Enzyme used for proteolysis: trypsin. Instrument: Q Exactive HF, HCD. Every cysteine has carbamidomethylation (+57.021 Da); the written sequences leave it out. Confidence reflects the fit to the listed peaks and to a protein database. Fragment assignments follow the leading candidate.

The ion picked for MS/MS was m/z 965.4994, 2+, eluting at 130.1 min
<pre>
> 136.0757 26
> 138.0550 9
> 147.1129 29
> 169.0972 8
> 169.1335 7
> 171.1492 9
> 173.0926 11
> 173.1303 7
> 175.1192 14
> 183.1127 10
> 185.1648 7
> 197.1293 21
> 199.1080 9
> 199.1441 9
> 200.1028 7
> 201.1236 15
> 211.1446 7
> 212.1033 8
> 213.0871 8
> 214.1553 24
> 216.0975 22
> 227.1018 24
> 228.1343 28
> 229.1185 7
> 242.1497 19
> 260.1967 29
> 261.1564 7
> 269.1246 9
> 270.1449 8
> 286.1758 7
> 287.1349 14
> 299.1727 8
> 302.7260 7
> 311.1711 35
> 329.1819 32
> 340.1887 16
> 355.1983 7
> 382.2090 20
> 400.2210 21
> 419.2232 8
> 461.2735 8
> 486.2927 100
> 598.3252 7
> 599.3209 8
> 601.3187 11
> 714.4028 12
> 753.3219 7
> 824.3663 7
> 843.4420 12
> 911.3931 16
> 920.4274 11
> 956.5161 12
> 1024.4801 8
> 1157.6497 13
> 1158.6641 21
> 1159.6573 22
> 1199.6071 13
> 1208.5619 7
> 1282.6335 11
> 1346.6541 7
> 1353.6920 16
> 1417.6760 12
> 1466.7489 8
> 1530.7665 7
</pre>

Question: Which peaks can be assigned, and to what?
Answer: 486.2927 = y4+ | 311.1711 = b3-H2O+ | 329.1819 = b3+ | 147.1129 = y1+ | 260.1967 = y2+ | 228.1343 = b2+ | 227.1018 = int PE | 216.0975 = int NT | 400.2210 = b4+ | 382.2090 = b4-H2O+ | 1353.6920 = y12-CH4SO+ | 340.1887 = int PEI | 201.1236 = int LD-CO | 287.1349 = int NTA | 1199.6071 = y10+ | 843.4420 = y7+ | 714.4028 = y6+ | 1417.6760 = y12+ | 956.5161 = y8+ | 601.3187 = y5+ | 173.0926 = int TA | 199.1080 = int PE-CO | 269.1246 = int NTA-H2O | 213.0871 = int DP | 1346.6541 = y11+ | 1530.7665 = y13+ | 229.1185 = int LD | 286.1758 = int TAL

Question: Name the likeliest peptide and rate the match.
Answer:
- INTALAM(ox)NELELDPEIK (99%)

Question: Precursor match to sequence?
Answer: We calculate m/z 965.4955, so the error is +4.0 ppm.

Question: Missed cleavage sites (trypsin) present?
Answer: Zero missed sites.

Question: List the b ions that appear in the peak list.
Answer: b2, b3 and b4.

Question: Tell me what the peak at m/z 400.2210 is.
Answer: m/z 400.2210, ion b4+, the first 4 residues (INTA), charge 1+.